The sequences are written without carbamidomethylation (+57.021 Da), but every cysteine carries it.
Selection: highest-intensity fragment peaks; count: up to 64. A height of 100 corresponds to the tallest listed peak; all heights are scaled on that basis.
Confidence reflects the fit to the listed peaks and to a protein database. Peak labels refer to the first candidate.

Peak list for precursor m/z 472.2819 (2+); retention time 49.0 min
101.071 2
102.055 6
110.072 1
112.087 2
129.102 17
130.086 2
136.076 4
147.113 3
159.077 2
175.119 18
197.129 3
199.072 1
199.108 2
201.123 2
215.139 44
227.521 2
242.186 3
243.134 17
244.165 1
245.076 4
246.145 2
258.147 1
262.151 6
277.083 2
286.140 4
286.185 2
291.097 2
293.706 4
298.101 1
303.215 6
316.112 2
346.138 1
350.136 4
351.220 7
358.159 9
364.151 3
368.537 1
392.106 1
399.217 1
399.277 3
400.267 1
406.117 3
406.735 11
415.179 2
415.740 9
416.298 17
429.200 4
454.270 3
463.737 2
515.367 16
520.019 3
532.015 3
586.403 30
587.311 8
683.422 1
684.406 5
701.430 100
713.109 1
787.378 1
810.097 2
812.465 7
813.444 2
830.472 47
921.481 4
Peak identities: y1 = 147.11; y3 = 416.30; y5 = 701.43; y5^2 = 351.22; y6 = 830.47; y6^2 = 415.74; b2 = 243.13; y1-H2O = 129.10; y1-NH3 = 130.09; y2-H2O = 242.19; y5-H2O = 683.42; y5-NH3 = 684.41; y6-H2O = 812.47; y6-NH3 = 813.44; y6-H2O^2 = 406.74; a2 = 215.14; int EK(fo) = 286.14; int EK(fo)E = 415.18; E immonium = 102.06; R-NH3 immonium = 112.09
Best hit: LEK(fo)ERIK (90%)
Elemental formula: C41H74N12O13 | Calculated mass: 942.5498 Da | Precursor error: -0.6 ppm | Cleavages seen: 4 of 6 | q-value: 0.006 | Protein: Ribosome assembly protein RSM22, mitochondrial (RSM22, P36056) | Residues: 567-573 | Precursor neutral mass: 942.549 Da

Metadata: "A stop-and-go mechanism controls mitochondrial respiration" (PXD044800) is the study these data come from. The sample analysed here came from Saccharomyces cerevisiae. Recorded for this sample: material: mitochondria. Peptides were produced with trypsin as the protease. Run on Orbitrap Exploris 480.